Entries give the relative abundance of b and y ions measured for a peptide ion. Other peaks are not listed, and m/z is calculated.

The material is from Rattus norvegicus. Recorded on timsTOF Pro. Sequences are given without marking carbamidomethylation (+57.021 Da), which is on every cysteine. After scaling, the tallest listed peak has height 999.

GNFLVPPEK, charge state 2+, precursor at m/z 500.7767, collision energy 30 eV
```
276.155: 151 y2
319.140: 263 b3
373.208: 202 y3
432.224: 138 b4
470.261: 999 y4
531.293: 100 b5
569.329: 260 y5
682.413: 247 y6
829.482: 206 y7
```

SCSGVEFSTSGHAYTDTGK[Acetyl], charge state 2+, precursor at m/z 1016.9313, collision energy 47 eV
```
246.145: 177 y2
248.070: 459 b2
335.102: 774 b3
347.193: 774 y3
392.123: 612 b4
462.219: 588 y4
491.192: 628 b5
563.267: 685 y5
620.234: 580 b6
726.330: 620 y6
767.303: 306 b7
797.368: 717 y7
854.335: 999 b8
934.427: 572 y8
955.383: 548 b9
991.448: 161 y9
1042.415: 242 b10
1078.480: 161 y10
1179.528: 612 y11
1236.495: 282 b12
1266.560: 298 y12
1307.532: 540 b13
1413.628: 459 y13
1470.595: 298 b14
1542.671: 427 y14
1571.643: 177 b15
1641.739: 210 y15
```

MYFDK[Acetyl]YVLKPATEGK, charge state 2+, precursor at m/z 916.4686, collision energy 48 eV
```
295.111: 360 b2
434.225: 409 y4
505.262: 266 y5
557.206: 422 b4
602.314: 999 y6
727.312: 271 b5
730.409: 431 y7
843.493: 551 y8
890.375: 53 b6
942.562: 164 y9
989.444: 302 b7
1102.528: 222 b8
1105.625: 351 y10
1230.623: 80 b9
1275.731: 182 y11
1390.758: 133 y12
1537.826: 244 y13
1628.803: 186 b13
```

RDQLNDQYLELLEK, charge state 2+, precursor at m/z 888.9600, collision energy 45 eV
```
389.239: 999 y3
502.324: 773 y4
742.348: 626 b6
870.406: 360 b7
1033.470: 493 b8
1035.572: 293 y8
1146.554: 559 b9
1150.599: 919 y9
1275.596: 453 b10
1501.765: 293 b12
```

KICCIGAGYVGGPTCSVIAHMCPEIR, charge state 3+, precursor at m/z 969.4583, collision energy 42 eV
```
562.248: 223 b4
675.332: 999 b5
732.353: 752 b6
803.390: 411 b7
805.370: 294 y6
864.405: 270 y15(2+)
942.428: 564 y7
942.450: 599 y17(2+)
1013.466: 588 y8
1051.503: 588 b20(2+)
1052.492: 952 y19(2+)
1116.522: 623 y21(2+)
1117.023: 928 b21(2+)
1122.543: 153 b10
1126.550: 811 y9
1225.618: 447 y10
```

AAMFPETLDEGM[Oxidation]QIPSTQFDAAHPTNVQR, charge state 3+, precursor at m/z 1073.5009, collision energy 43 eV
```
274.122: 405 b3
421.190: 419 b4
426.228: 999 y7(2+)
714.389: 142 y6
834.908: 567 y15(2+)
861.417: 257 b8
1179.543: 304 y21(2+)
1286.609: 513 y23(2+)
1351.130: 405 y24(2+)
1399.656: 466 y25(2+)
```

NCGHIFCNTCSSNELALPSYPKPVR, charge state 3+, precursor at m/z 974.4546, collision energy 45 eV
```
371.240: 719 y3
472.272: 639 y8(2+)
582.245: 526 b5
596.388: 508 y5
620.874: 911 y11(2+)
685.396: 683 y12(2+)
719.768: 447 b12(2+)
729.314: 289 b6
776.790: 614 b13(2+)
841.311: 762 b14(2+)
846.483: 508 y7
889.344: 386 b7
897.853: 701 b15(2+)
933.372: 438 b16(2+)
943.536: 508 y8
989.914: 999 b17(2+)
1003.387: 508 b8
1056.620: 666 y9
1127.657: 482 y10
1170.559: 464 y20(2+)
1227.101: 333 y21(2+)
```

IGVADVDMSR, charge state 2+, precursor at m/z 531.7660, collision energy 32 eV
```
270.181: 411 b3
508.218: 264 y4
607.287: 771 y5
722.314: 624 y6
793.351: 999 y7
892.419: 521 y8
949.441: 668 y9
```

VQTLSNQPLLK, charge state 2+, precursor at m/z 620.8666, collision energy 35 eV
```
228.134: 728 b2
329.182: 999 b3
470.334: 631 y4
529.298: 319 b5
598.392: 368 y5
643.341: 395 b6
712.435: 465 y6
799.467: 465 y7
868.452: 333 b8
912.551: 278 y8
981.536: 229 b9
1013.599: 694 y9
1141.658: 347 y10
```

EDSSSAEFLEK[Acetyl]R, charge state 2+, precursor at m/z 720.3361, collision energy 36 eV
```
245.077: 488 b2
332.109: 366 b3
345.224: 384 y2
419.141: 280 b4
474.267: 420 y3
506.173: 316 b5
577.210: 484 b6
587.351: 267 y4
706.253: 443 b7
734.420: 999 y5
853.321: 99 b8
863.462: 493 y6
934.499: 425 y7
1021.531: 285 y8
1108.563: 199 y9
1195.595: 181 y10
1310.622: 199 y11
```

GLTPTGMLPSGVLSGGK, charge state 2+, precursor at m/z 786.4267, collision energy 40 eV
```
272.160: 459 b3
348.188: 199 y4
461.272: 332 y5
470.261: 208 b5
617.362: 146 y7
658.323: 72 b7
704.394: 283 y8
771.407: 257 b8
801.446: 999 y9
914.531: 293 y10
955.492: 205 b10
1012.513: 85 b11
1045.571: 446 y11
1102.593: 98 y12
1111.582: 169 b12
1203.640: 163 y13
1300.693: 88 y14
```

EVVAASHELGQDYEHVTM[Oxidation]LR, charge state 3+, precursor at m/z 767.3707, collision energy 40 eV
```
399.224: 999 b4
435.238: 489 y3
536.286: 559 y4
618.796: 425 b12(2+)
635.354: 390 y5
682.817: 383 y11(2+)
772.413: 404 y6
901.456: 539 y7
951.444: 475 y16(2+)
986.963: 191 y17(2+)
993.500: 64 b10
1064.519: 290 y8
```